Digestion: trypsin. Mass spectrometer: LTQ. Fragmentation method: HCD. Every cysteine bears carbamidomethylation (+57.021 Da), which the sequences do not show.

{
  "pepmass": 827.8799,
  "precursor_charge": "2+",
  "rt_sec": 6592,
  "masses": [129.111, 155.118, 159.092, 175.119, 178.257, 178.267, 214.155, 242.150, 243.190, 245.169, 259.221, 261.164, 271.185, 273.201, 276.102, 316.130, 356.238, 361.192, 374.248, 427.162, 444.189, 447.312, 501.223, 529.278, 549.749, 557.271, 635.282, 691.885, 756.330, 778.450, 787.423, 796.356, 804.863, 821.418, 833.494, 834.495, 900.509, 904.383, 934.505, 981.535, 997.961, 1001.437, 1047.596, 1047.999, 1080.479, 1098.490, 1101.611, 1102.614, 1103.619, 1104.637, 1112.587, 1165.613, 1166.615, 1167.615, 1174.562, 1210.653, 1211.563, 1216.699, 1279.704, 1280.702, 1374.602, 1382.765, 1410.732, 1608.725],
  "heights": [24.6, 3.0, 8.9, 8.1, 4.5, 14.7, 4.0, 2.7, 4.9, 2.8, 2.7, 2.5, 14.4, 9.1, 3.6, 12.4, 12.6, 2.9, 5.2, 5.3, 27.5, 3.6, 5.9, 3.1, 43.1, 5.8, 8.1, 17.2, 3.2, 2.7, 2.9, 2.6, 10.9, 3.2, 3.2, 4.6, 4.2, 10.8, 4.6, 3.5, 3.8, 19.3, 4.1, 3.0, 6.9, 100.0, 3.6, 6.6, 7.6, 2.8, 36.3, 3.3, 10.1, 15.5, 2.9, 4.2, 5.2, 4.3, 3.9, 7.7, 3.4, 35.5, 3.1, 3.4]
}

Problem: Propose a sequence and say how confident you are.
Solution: WEQLPPGPDAEMER [firm, 99%]

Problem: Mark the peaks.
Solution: {"immonium W": 159.092, "y1": 175.119, "internal-QL-CO": 214.155, "internal-QL": 242.150, "b2": 316.130, "b3-NH3": 427.162, "b3": 444.189, "y9 2+": 501.223, "a4": 529.278, "y10 2+": 549.749, "b4": 557.271, "y5": 635.282, "y8": 904.383, "y9": 1001.437, "y10-H2O": 1080.479, "y10": 1098.490}

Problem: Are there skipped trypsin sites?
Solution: Count: 0.

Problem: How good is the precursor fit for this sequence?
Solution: Theoretical m/z 827.8801; mass error -0.3 ppm.

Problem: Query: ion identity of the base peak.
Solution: The peak at m/z 1098.490 is y10: the last 10 residues (PPGPDAEMER), charge 1+.

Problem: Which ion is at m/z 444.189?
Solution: Ion: b3. m/z: 444.189. Corresponds to the first 3 residues (WEQ), charge 1+.